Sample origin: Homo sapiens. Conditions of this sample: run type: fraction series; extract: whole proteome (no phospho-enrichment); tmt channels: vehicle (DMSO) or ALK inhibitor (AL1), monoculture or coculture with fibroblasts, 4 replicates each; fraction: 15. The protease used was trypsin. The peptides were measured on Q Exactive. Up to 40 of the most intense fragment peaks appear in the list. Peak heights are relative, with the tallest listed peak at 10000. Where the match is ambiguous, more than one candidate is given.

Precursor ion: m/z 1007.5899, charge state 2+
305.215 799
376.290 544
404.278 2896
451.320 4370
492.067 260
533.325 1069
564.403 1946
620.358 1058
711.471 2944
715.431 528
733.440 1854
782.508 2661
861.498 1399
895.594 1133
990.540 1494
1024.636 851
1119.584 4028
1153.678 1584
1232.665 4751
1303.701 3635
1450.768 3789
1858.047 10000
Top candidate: [TMTpro]-VESLQEEIAFLK[TMTpro]
Estimated confidence: high
Mods: a TMTpro tag on the N-terminus and a TMTpro tag on K12
Theoretical neutral mass: 2013.1643 Da
Error: +0.5 ppm
Intensity explained: 81%
Cleavages seen: 11 of 11
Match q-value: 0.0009
Taxon: Homo sapiens
Observed mass: 2013.165 Da
Order not fixed by the main ion series: none
Assigned peaks: whole tag = 305.215, a1 = 376.290, b1 = 404.278, y1 = 451.320, b2 = 533.325, y2 = 564.403, b3 = 620.358, y3 = 711.471, b4-H2O = 715.431, b4 = 733.440, y4 = 782.508, b5 = 861.498, y5 = 895.594, b6 = 990.540, y6 = 1024.636, b7 = 1119.584, y7 = 1153.678, b8 = 1232.665, b9 = 1303.701, b10 = 1450.768